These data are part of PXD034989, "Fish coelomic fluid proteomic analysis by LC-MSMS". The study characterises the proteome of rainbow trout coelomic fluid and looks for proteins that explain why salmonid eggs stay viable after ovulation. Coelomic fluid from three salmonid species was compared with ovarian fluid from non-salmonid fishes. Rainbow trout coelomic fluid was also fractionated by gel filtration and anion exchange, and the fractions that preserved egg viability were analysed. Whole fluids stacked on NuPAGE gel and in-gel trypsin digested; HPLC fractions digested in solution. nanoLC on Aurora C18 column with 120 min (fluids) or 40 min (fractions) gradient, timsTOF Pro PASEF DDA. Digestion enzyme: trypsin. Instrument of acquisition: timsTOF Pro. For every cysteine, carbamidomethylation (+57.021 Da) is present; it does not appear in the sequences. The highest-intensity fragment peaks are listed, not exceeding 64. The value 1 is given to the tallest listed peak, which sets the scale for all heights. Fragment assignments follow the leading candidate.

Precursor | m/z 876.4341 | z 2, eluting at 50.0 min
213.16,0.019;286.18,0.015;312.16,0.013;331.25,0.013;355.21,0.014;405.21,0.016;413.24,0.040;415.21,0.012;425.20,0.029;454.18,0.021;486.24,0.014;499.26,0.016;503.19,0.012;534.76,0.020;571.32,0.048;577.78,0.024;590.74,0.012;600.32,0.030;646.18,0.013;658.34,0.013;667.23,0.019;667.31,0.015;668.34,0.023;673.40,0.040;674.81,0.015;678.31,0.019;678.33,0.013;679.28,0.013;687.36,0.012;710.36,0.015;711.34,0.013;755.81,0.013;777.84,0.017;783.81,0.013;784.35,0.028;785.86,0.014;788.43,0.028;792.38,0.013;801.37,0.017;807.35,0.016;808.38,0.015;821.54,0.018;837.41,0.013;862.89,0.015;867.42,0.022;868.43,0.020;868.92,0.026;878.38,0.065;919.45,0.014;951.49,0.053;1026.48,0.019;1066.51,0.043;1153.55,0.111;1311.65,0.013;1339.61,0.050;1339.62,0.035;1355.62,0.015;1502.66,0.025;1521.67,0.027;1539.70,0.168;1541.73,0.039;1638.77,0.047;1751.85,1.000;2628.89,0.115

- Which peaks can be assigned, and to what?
  673.40 (y5) | 788.43 (y6 +D) | 951.49 (y7 +Y) | 1066.51 (y8 +D) | 1153.55 (y9 +S) | 1339.62 (y10 +W) | 1539.70 (y12 +AE) | 1638.77 (y13 +V) | 213.16 (b2 +IV) | 413.24 (b4 +AE) | 801.37 (b7 +WSD) | 286.18 (y2-NH3) | 668.34 (b6-H2O) | 867.42 (p-H2O++) | 1751.85 (p)

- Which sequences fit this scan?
  IVAEWSDYDQEIKR
Probability: 99%

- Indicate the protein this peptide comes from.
  UDP-glucose ceramide glucosyltransferase-like 1 (A0A8C2J7B9, Cyprinus carpio), residues 1544 to 1557 (other genes whose proteins hold it: 52).

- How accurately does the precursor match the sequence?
  A theoretical m/z of 876.4336 puts the error at +0.6 ppm.

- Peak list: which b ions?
  b2, b4 and b7.